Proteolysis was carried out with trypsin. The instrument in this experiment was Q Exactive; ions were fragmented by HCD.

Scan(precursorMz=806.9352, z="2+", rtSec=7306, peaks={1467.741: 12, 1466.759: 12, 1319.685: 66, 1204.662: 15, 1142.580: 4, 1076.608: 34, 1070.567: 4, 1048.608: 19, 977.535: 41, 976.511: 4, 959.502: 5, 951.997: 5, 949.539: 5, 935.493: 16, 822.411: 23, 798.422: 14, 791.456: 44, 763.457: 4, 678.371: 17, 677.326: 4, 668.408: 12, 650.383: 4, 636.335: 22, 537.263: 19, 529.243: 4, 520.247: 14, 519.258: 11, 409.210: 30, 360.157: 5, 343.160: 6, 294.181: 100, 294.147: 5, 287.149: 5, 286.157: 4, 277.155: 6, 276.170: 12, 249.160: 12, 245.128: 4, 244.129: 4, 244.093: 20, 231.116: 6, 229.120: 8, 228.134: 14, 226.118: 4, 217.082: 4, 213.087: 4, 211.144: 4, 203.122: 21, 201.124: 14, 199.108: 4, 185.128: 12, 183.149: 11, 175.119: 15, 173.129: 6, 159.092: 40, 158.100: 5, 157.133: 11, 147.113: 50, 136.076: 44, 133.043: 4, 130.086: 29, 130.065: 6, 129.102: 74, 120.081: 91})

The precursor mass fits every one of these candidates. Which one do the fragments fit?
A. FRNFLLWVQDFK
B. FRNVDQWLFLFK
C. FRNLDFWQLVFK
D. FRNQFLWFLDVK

A; FRNFLLWVQDFK. Looking at matched b and y ions, we get 14 for A, 4 for B, 4 for C and 2 for D.

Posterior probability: 0.99
Interpreted peaks: 147.113 y(1); 294.181 y(2); 409.210 y(3); 537.263 y(4); 636.335 y(5); 822.411 y(6); 935.493 y(7); 678.371 b(5); 791.456 b(6); 977.535 b(7); 1076.608 b(8); 1204.662 b(9); 1319.685 b(10); 1466.759 b(11); 129.102 y(1)-18; 130.086 y(1)-17; 276.170 y(2)-18; 277.155 y(2)-17; 519.258 y(4)-18; 287.149 b(2)-17; 763.457 a(6); 949.539 a(7); 1048.608 a(8); 798.422 parent-17^2+; 228.134 internal VQ; 244.093 internal QD; 286.157 internal WV; 343.160 internal VQD; 529.243 internal WVQD; 120.081 immonium F; 159.092 immonium W